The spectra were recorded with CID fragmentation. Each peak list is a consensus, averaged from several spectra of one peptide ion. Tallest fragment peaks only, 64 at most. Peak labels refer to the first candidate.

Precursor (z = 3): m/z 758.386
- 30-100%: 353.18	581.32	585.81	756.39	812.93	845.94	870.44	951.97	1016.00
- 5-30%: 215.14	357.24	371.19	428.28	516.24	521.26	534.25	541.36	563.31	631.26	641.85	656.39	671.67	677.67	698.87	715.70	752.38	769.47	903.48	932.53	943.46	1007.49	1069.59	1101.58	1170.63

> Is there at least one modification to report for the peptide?
No reportable modification.

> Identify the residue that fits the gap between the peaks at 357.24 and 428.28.
For a gap of 71.04, the match is alanine (A), with residue mass 71.04.

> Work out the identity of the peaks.
951.97,y16++
870.44,y15++
353.18,b3-H2O+
756.39,y13++
812.93,y14++
1016.00,y17++
677.67,y17+++
371.19,b3+
698.87,y12++
357.24,y3+
631.26,b5-H2O+
541.36,y5+
215.14,a2+
516.24,b4-H2O+
932.53,y8+
1069.59,y9+
656.39,y6+
534.25,b4+
428.28,y4+
641.85,y11++
943.46,y16-NH3++
769.47,y7+

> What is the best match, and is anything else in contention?
  ELQYDLDNNVHYLDIAPLK [very strong]